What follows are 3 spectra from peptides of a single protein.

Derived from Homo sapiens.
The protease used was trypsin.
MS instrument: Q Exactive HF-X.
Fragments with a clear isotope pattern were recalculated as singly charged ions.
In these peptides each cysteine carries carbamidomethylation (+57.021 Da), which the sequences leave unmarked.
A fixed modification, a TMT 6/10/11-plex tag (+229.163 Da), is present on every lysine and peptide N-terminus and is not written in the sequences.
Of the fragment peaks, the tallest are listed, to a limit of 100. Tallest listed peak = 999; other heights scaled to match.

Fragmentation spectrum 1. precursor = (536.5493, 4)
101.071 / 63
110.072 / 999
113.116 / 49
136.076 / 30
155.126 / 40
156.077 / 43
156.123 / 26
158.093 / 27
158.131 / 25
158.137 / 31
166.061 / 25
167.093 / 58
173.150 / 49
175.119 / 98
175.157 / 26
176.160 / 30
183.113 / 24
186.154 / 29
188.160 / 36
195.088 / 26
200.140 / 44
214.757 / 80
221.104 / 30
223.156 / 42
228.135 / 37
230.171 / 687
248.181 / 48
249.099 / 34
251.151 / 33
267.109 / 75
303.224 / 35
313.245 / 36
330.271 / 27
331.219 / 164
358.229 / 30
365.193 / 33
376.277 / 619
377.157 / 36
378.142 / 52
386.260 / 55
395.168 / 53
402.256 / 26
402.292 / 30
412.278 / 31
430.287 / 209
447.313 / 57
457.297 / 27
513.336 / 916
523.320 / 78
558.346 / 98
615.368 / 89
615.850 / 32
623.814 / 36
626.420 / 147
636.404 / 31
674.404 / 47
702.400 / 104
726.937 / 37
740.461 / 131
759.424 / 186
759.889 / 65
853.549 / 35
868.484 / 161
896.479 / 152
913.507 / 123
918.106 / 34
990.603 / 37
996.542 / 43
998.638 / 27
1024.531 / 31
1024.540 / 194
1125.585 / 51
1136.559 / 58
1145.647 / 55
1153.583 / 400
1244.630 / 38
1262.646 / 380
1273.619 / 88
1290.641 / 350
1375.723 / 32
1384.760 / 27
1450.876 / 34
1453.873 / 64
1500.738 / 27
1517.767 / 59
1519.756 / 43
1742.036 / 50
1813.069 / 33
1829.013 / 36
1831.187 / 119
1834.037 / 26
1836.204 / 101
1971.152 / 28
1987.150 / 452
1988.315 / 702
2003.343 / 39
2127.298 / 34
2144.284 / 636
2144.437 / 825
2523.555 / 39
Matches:
- TVQGSGHQEHINIHK (99%)
Annotation: 110.072 (imm H) | 513.336 (y2) | 230.171 (cleaved tag) | 376.277 (y1) | 1153.583 (b9) | 1262.646 (a10) | 1290.641 (b10) | 430.287 (b2) | 1024.540 (b8) | 759.424 (b6) | 331.219 (b1) | 868.484 (a7) | 896.479 (b7) | 626.420 (y3) | 740.461 (y4) | 702.400 (b5) | 558.346 (b3) | 615.368 (b4) | 1273.619 (b10-NH3) | 267.109 (int(EH)) | 101.071 (imm Q) | 1517.767 (b12) | 1136.559 (b9-NH3) | 167.093 (int(GH-CO)) | 395.168 (int(HQE)) | 1125.585 (a9) | 674.404 (a5) | 200.140 (int(VQ-CO)) | 996.542 (a8) | 223.156 (int(HI-CO)) | 228.135 (int(VQ)) | 990.603 (y6) | 377.157 (int(HQE-H2O)) | 853.549 (y5) | 303.224 (a1) | 249.099 (int(EH-H2O)) | 251.151 (int(HI)) | 365.193 (int(HIN)) | 615.850 (y8-NH3²⁺) | 412.278 (b2-H2O) | 402.292 (a2) | 1384.760 (y9) | 1500.738 (b12-NH3) | 195.088 (int(GH))

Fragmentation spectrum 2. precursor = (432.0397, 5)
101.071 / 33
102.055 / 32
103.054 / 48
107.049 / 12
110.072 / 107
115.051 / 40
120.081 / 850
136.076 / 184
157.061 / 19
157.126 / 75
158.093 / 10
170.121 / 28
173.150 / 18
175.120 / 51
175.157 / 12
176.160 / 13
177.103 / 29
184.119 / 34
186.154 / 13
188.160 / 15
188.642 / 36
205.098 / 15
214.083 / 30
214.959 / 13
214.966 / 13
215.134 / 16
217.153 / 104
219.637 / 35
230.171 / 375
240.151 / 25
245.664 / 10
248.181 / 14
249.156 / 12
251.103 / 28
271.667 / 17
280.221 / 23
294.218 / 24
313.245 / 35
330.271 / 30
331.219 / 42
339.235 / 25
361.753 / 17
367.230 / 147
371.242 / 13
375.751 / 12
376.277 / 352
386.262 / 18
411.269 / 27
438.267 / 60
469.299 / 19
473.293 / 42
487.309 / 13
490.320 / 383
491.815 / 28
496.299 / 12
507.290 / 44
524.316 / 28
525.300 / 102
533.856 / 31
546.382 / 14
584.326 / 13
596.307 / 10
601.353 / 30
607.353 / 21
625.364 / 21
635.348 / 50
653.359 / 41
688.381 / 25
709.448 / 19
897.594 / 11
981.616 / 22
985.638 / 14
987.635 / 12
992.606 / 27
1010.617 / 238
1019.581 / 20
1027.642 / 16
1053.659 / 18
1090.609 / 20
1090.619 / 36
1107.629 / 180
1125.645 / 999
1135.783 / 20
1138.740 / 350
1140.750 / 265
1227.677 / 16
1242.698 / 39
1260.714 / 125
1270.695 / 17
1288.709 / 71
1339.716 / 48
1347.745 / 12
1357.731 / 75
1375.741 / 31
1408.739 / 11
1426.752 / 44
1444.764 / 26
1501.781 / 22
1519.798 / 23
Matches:
- HASQKDYSSGFGGK (99%)
Annotation: 1125.645 (b6) | 120.081 (imm F) | 490.320 (y3) | 230.171 (cleaved tag) | 376.277 (y1) | 1010.617 (b5) | 136.076 (imm Y) | 1107.629 (b6-H2O) | 367.230 (b1) | 1260.714 (a7) | 110.072 (imm H) | 217.153 (y2²⁺) | 525.300 (b3) | 1357.731 (b8-H2O) | 1288.709 (b7) | 438.267 (b2) | 635.348 (b4-H2O) | 507.290 (b3-H2O) | 473.293 (y3-NH3) | 653.359 (b4) | 115.051 (int(GG)) | 188.642 (y1²⁺) | 219.637 (b2²⁺) | 184.119 (b1²⁺) | 101.071 (imm Q) | 1375.741 (b8) | 601.353 (int(QKD)) | 177.103 (int(GF-CO)) | 251.103 (int(YS)) | 992.606 (b5-H2O) | 1444.764 (b9-H2O) | 339.235 (a1) | 688.381 (b8²⁺) | 1519.798 (b10) | 1501.781 (b10-H2O) | 625.364 (a4) | 1270.695 (b7-H2O) | 205.098 (int(GF)) | 1347.745 (a8) | 245.664 (y3²⁺)

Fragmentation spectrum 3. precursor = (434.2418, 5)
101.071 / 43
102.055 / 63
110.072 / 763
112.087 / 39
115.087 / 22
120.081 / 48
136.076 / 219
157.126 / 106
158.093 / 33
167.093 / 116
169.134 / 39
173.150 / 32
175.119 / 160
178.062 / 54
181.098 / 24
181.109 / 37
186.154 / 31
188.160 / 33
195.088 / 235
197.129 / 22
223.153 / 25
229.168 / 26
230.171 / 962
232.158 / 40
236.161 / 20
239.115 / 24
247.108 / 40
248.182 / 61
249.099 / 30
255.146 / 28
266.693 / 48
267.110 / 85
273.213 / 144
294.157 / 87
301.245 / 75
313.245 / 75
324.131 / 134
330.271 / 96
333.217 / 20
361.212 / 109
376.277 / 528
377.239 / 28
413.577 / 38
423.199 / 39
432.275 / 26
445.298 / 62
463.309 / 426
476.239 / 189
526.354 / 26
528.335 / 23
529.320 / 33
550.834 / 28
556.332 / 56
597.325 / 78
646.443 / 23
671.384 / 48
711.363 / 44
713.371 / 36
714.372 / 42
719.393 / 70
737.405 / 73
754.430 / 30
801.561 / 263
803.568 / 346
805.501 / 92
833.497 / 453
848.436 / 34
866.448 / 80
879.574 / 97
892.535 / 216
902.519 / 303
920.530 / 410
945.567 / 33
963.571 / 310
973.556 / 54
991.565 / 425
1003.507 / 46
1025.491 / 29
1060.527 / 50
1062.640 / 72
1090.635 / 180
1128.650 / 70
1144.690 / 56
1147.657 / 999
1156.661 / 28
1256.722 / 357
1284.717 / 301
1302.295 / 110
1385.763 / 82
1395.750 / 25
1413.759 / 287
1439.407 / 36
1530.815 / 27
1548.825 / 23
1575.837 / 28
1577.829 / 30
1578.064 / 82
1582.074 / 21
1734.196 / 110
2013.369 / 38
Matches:
- MDKSAVGHEYQSK (99%)
Annotation: 1147.657 (b7) | 230.171 (cleaved tag) | 110.072 (imm H) | 376.277 (y1) | 833.497 (b3) | 463.309 (y2) | 991.565 (b5) | 920.530 (b4) | 1256.722 (a8) | 963.571 (a5) | 902.519 (b4-H2O) | 1284.717 (b8) | 1413.759 (b9) | 195.088 (int(GH)) | 136.076 (imm Y) | 892.535 (a4) | 476.239 (b2) | 1090.635 (b6) | 324.131 (int(GHE)) | 167.093 (int(GH-CO)) | 361.212 (b1) | 805.501 (a3) | 294.157 (int(VGH)) | 267.110 (int(HE)) | 1385.763 (a9) | 866.448 (y5-NH3) | 737.405 (y4-NH3) | 1062.640 (a6) | 102.055 (imm E) | 445.298 (y2-H2O) | 973.556 (b5-H2O) | 1060.527 (y7-NH3) | 1003.507 (y6-NH3) | 101.071 (imm Q) | 232.158 (y2²⁺) | 423.199 (int(VGHE)) | 249.099 (int(HE-H2O)) | 754.430 (y4) | 1395.750 (b9-H2O) | 223.153 (y2-H2O²⁺) | 239.115 (int(HE-CO)) | 333.217 (a1)

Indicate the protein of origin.
Src substrate cortactin (CTTN, Q14247).

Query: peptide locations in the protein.
TVQGSGHQEHINIHK (43-57), MDKSAVGHEYQSK (95-107), HASQKDYSSGFGGK (148-161).

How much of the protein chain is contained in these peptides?
The peptides include 42 of the 550 residues of the protein (8%).